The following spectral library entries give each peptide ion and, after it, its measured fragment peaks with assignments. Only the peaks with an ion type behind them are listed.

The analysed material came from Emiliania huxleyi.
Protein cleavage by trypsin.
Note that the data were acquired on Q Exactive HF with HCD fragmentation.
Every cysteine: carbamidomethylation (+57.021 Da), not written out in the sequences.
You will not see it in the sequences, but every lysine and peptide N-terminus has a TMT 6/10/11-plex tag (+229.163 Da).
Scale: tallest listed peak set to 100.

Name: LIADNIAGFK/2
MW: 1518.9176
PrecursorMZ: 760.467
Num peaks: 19
120.081 5 F immonium
230.170 100 whole tag
315.260 21 a1
343.254 37 b1
376.276 18 y1
428.343 5 a2
456.339 15 b2
523.344 4 y2
527.376 5 b3
580.366 12 y3
642.403 16 b4
651.403 10 y4
756.446 8 b5
764.487 2 y5
841.534 2 a6
869.530 3 b6
878.529 6 y6
940.565 3 b7
1064.593 3 y8
Confidence: confident, 99%

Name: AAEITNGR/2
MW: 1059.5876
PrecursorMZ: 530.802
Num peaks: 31
112.087 12 R-NH3 immonium
157.109 5 y1-H2O
158.093 40 y1-NH3
173.092 3 AE-CO internal
175.119 53 y1
198.088 5 TN-H2O internal
201.087 8 AE internal
215.114 10 y2-NH3
216.098 6 TN internal
230.170 100 whole tag
232.141 13 y2
273.120 3 TNG internal
273.213 23 a1
301.207 22 b1
329.157 11 y3-NH3
344.250 6 a2
346.184 5 y3
372.245 24 b2
430.205 5 y4-NH3
447.231 6 y4
473.293 13 a3
501.287 80 b3
521.796 3 parent-H2O^2
560.316 21 y5
586.377 5 a4
614.371 26 b4
689.358 4 y6
697.407 7 b5-H2O
715.420 8 b5
760.396 8 y7
829.461 4 b6
Confidence: confident, 99%

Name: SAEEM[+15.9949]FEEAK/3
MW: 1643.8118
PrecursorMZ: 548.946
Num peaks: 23
102.056 7 E immonium
120.081 82 F immonium
230.171 100 whole tag
249.124 7 FE-CO internal
259.075 5 EM[+15.9949]-H2O internal
277.086 7 EM[+15.9949] internal
277.119 7 FE internal
317.203 11 b1
360.244 6 a2
376.276 66 y1
388.240 22 b2
447.313 42 y2
489.287 7 a3
517.283 26 b3
558.346 8 y3-H2O
576.356 22 y3
618.330 6 a4
628.314 5 b4-H2O
646.325 32 b4
687.389 4 y4-H2O
705.399 4 y4
729.363 7 b5-CH4SO
793.361 9 b5
Confidence: confident, 99%